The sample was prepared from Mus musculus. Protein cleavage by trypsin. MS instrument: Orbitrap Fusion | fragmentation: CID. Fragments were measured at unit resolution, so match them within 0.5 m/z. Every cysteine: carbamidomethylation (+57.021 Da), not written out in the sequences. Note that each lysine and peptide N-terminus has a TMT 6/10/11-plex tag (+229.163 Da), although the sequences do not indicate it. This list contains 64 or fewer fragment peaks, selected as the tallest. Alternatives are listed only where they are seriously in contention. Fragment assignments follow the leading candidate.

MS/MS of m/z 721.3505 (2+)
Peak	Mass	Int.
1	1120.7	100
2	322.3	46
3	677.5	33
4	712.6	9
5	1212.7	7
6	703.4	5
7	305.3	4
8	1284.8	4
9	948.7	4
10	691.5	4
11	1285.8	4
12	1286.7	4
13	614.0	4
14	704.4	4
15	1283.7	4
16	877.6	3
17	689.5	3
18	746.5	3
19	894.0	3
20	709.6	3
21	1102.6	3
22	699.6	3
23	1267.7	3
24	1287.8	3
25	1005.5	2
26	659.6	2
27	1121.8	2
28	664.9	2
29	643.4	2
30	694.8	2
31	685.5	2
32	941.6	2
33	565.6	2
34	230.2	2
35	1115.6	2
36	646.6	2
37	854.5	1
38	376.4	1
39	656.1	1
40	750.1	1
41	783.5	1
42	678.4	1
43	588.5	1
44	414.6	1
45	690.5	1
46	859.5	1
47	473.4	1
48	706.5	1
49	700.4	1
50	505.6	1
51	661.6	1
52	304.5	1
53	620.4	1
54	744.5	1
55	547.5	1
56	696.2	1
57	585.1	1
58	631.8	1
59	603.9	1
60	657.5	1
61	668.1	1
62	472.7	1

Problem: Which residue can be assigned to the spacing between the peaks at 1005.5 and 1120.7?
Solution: gap=115.2; residue=aspartate (D); residue mass=115.0

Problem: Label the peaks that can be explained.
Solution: 322.3 = y2 +FR; 659.6 = b5; 746.5 = b6 +S; 877.6 = b7 +M; 948.7 = b8 +A; 1005.5 = b9 +G; 1120.7 = b10 +D; 1267.7 = b11 +F; 305.3 = y2-NH3; 1102.6 = b10-H2O; 712.6 = parent-H2O^2; 1121.8 = b10 isotope

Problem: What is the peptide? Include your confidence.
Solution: PSSSASMAGDFR
ID confidence: 99%
Also possible: nothing close